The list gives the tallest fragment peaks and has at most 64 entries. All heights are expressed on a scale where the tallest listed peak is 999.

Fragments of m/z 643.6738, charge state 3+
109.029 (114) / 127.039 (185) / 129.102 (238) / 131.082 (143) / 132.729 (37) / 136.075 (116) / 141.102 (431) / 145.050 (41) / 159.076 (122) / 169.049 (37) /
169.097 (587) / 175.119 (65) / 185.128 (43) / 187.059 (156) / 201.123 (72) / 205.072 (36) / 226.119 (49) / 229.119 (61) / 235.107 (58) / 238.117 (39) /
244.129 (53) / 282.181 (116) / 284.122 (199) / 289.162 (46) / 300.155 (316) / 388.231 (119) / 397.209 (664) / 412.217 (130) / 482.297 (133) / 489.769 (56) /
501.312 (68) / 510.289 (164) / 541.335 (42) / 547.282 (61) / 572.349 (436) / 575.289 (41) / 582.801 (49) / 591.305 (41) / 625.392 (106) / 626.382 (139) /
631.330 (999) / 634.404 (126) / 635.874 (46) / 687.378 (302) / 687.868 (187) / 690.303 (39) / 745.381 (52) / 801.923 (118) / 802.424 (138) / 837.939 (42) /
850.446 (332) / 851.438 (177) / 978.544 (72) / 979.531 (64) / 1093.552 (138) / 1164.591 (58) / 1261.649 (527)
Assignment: ASPALDIPADKYDALVNR
Estimated probability: 99%
Other contenders: none close
Chemical formula: C85H137N23O28
Explained intensity: 79%
Cleavages seen: 15 of 17
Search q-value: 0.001
Protein: malate dehydrogenase (AFUA_6G05210, Q4WDM0)
Position in protein: 191-208
Fragment matches: y1 = 175.119 | y2 = 289.162 | y3 = 388.231 | y4 = 501.312 | y5 = 572.349 | y6 = 687.378 | y7 = 850.446 | y8 = 978.544 | y8^2+ = 489.769 | y9 = 1093.552 | y9^2+ = 547.282 | y10 = 1164.591 | y10^2+ = 582.801 | y11 = 1261.649 | y11^2+ = 631.330 | y12^2+ = 687.868 | y13^2+ = 745.381 | y14^2+ = 801.923 | b2 = 159.076 | b3-H2O = 238.117 | a2 = 131.082 | internal PA-CO = 141.102 | internal PA = 169.097 | internal AL = 185.128 | internal LD-CO = 201.123 | internal LD = 229.119 | internal DK = 244.129 | internal PAL = 282.181 | internal PAD = 284.122 | internal ALD = 300.155 | internal PALD = 397.209 | internal PADK = 412.217 | internal PALDI = 510.289 | internal PADKYD = 690.303 | immonium Y = 136.075 | y14^2+ isotope = 802.424

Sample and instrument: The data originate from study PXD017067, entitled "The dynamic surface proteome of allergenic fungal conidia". Peptides were generated by digestion with trypsin. Measured on Q Exactive.